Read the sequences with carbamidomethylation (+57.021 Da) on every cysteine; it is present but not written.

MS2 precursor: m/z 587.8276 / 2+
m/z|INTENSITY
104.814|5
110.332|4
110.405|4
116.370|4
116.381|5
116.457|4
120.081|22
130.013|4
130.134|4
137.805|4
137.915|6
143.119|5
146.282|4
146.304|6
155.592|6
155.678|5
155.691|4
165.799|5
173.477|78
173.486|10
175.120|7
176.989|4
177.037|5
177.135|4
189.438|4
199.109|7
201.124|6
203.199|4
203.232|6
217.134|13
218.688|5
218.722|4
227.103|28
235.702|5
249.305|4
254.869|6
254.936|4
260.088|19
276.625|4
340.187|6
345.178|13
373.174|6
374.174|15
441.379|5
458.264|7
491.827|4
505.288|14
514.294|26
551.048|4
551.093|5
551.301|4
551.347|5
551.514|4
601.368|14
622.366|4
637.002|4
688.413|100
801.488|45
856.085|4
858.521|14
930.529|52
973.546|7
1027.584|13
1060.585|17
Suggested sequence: FPELSAELLR
Est. probability: 0.99
Mods: none
Theoretical neutral mass: 1173.6394 Da
Error: +1.1 ppm
Backbone bonds with an ion: 5 of 9
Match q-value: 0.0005
Measured neutral mass: 1173.641 Da
Labelled peaks: 175.120 y1; 601.368 y5; 801.488 y7; 930.529 y8; 1027.584 y9; 514.294 y9^2; 374.174 b3; 505.288 y9-H2O^2; 217.134 a2; 199.109 PE-CO internal; 227.103 PE internal; 340.187 PEL internal; 120.081 imm F
Likely co-fragmented peptide: ISDGLPVGLFR, 2+, precursor 587.34. Ions: 201.124 b2; 373.174 b4; 688.413 y6; 858.521 y8; 973.546 y9; 1060.585 y10

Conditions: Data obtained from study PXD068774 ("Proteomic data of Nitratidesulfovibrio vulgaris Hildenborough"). Sample source (organism): Nitratidesulfovibrio vulgaris str. Hildenborough. Protease: trypsin. MS/MS on Orbitrap Fusion, fragmentation by HCD.